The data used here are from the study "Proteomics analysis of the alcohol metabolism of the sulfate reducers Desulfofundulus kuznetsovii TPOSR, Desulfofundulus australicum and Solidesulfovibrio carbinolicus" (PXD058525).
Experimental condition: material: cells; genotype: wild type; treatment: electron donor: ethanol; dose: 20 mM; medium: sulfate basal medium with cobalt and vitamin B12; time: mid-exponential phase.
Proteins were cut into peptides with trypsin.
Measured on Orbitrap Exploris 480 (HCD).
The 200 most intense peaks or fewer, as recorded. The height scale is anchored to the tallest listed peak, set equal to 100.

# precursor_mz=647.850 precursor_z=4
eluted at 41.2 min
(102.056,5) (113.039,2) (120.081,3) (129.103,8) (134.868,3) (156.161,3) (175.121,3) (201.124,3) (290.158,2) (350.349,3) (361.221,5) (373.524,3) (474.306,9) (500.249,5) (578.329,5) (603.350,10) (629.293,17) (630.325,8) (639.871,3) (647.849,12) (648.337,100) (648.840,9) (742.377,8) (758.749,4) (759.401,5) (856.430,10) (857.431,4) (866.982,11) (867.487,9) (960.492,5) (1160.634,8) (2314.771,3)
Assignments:
ion	m/z
imm(E)	102.056
imm(F)	120.081
y1	175.121
internal SL	201.124
y3	361.221
y4	474.306
b4	500.249
y15(3+)	578.329
y5	603.350
b5	629.293
parent(4+)	647.849
b6	742.377
y15(2+)	866.982
y15(2+) isotope	867.487
Interpretation: RDDIELNPSLFKSIDELELSVR 90%
Modified residues: none; Molecular formula: C113H186N30O39; Cleavages seen: 8 of 21; Protein: DNA-directed RNA polymerase subunit alpha (rpoA, A0A4P6HMG9); Residues: 254-275; Residues whose order the peaks leave open: R1-I4, P8-L17, S20-V21